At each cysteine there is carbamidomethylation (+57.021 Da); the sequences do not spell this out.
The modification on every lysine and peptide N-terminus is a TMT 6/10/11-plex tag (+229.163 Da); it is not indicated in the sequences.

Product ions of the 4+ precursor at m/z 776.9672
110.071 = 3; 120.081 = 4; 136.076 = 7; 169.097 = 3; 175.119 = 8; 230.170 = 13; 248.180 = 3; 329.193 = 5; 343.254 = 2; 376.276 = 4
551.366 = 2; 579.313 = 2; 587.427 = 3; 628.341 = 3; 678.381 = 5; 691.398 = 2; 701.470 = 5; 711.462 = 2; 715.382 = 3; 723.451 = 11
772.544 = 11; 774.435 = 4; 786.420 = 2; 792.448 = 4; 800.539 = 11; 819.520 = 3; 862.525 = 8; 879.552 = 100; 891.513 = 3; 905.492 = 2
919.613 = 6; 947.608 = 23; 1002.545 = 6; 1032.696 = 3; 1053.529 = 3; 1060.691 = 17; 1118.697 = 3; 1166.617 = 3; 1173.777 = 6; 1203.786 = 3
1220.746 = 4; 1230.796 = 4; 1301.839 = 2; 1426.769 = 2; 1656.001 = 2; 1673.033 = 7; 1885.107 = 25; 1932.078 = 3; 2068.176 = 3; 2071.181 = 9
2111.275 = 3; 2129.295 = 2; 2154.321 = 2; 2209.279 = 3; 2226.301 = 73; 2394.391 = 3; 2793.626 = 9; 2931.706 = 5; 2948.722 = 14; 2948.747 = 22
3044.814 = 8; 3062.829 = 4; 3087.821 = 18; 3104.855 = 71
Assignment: KNVFIIGATNRPDIIDPAILRPGR
Probability: 99%
Calculated mass: 3103.8388 Da | Mass error: +0.3 ppm | Matched intensity: 71% | Backbone bonds with an ion: 15 of 23 | Order not fixed by the main ion series: T9-R11, P12-D13, P17-A18, I19-R21, P22-G23
Labelled peaks: 175.119 [y1], 329.193 [y3], 711.462 [y6], 879.552 [y8], 1220.746 [y11], 1932.078 [y18], 587.427 [b1], 701.470 [b2], 800.539 [b3], 947.608 [b4], 1060.691 [b5], 1173.777 [b6], 1230.796 [b7], 1301.839 [b8], 1673.033 [b11], 1885.107 [b13], 2111.275 [b15], 2226.301 [b16], 2394.391 [b18], 862.525 [y8-NH3], 1656.001 [b11-NH3], 2209.279 [b16-NH3], 772.544 [a3], 919.613 [a4], 1032.696 [a5], 3104.855 [prec], 169.097 [int. PA], 551.366 [int. PAILR], 120.081 [imm. F], 230.170 [cleaved tag]

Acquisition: Sample origin: Homo sapiens. Conditions of this sample: material: esophageal biopsy; multiplexed: Barrett's esophagus, paired adjacent normal and non-Barrett's control biopsies. The proteins underwent trypsin digestion. Data acquired on Q Exactive HF-X. Peaks come from MaxQuant's processed lists, in which most multiply charged fragments are given as 1+.